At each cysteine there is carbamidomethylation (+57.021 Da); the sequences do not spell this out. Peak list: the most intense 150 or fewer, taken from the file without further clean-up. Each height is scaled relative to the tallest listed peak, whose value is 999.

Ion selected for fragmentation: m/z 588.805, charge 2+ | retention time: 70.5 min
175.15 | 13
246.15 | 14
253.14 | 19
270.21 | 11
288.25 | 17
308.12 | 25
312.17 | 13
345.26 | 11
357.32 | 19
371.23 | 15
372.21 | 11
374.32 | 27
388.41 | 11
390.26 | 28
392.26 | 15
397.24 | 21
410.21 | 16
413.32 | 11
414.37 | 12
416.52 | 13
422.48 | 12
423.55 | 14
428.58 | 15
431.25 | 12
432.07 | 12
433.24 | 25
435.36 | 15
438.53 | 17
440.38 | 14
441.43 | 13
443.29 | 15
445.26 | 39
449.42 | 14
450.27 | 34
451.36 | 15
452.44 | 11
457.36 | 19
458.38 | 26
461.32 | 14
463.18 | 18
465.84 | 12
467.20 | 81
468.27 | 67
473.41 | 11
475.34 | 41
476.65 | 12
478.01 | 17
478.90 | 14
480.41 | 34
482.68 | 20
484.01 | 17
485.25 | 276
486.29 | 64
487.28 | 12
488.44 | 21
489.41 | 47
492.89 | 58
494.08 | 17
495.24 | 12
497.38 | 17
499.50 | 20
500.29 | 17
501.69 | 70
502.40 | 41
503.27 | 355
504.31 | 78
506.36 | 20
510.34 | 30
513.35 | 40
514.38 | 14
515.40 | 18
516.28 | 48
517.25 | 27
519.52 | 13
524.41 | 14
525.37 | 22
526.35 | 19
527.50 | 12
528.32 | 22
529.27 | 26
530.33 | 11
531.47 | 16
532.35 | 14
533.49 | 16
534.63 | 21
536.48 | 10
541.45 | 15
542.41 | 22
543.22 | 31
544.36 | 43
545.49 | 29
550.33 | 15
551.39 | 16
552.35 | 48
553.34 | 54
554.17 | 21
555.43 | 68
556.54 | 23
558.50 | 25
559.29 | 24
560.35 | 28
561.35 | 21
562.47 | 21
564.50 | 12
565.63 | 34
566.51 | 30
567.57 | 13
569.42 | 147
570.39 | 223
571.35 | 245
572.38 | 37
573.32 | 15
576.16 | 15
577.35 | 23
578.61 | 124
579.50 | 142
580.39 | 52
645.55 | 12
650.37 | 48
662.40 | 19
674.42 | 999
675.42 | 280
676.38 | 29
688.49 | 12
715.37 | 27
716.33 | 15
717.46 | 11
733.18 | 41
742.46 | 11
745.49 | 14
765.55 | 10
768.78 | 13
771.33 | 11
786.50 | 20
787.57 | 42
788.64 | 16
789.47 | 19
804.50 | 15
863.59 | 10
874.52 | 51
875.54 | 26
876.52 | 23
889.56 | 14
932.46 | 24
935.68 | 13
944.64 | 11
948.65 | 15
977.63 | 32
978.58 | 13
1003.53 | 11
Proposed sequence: ATAQMEEKLR (confidence 70%) / something unlisted (confidence 30%)
What each peak is: 467.20 = y(7)²⁺, 485.25 = b(5)-H2O, 503.27 = b(5), 504.31 = b(5) iso1, 528.32 = y(4)-NH3, 579.50 = precursor-H2O²⁺, 674.42 = y(5), 675.42 = y(5) iso1

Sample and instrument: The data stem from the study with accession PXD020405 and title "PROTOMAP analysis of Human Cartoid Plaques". Organism: Homo sapiens. Conditions of this sample: material: carotid atherosclerotic plaque tissue; clinical group: carotid atherosclerosis; method: SDS-PAGE in-gel tryptic digest, label-free LC-MS/MS; fraction: gel band 5. The digest was prepared with trypsin. The data were collected using CID fragmentation. Fragment masses are of low resolution, good to about 0.5 m/z.